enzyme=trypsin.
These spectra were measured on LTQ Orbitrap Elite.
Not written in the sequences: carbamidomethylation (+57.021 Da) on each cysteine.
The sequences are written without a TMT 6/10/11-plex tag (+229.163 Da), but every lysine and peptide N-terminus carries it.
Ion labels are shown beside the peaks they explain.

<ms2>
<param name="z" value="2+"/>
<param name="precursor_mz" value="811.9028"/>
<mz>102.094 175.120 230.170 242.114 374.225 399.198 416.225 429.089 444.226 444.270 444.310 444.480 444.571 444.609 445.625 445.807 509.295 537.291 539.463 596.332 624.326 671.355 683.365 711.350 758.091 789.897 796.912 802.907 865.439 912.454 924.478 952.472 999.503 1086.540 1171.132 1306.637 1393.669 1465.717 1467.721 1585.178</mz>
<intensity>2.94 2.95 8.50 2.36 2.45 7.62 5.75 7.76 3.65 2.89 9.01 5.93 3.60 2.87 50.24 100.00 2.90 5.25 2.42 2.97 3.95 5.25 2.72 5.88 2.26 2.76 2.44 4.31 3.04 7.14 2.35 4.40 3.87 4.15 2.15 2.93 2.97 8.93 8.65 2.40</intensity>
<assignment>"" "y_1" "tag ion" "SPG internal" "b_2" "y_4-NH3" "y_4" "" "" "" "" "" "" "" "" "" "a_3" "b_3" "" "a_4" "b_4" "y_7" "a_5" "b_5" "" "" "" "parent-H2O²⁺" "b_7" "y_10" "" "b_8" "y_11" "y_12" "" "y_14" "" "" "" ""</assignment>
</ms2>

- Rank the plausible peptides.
  SGYSSPGSPGTPGSR
Probability correct: 99%
Competing matches: none